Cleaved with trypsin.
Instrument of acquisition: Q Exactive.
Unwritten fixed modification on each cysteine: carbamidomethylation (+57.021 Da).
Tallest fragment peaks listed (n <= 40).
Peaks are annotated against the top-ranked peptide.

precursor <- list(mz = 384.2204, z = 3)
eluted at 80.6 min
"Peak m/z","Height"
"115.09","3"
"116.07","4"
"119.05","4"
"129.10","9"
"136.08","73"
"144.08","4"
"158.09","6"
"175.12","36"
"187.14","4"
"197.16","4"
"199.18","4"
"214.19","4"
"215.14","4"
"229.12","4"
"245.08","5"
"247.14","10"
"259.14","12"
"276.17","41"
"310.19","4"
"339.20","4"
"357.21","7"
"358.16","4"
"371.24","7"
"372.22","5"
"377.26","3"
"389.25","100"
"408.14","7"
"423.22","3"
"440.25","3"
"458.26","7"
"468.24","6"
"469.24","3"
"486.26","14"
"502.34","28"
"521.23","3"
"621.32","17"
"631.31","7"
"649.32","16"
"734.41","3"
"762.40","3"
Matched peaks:
m/z 136.08: Y immonium
m/z 158.09: y1-NH3
m/z 175.12: y1
m/z 187.14: internal LT-CO
m/z 214.19: a2
m/z 215.14: internal LT
m/z 229.12: internal LD
m/z 245.08: internal DE
m/z 259.14: y2-NH3
m/z 276.17: y2
m/z 339.20: b3-H2O
m/z 357.21: b3
m/z 358.16: internal LDE
m/z 371.24: y3-H2O
m/z 372.22: y3-NH3
m/z 389.25: y3
m/z 408.14: internal DEY
m/z 458.26: a4
m/z 468.24: b4-H2O
m/z 486.26: b4
m/z 502.34: y4
m/z 521.23: internal LDEY
m/z 621.32: a5
m/z 631.31: b5-H2O
m/z 649.32: b5
m/z 734.41: a6
m/z 762.40: b6
Proposed peptide: KLDEYLLTR, confident
Mods: none
Share of listed intensity explained: 88%
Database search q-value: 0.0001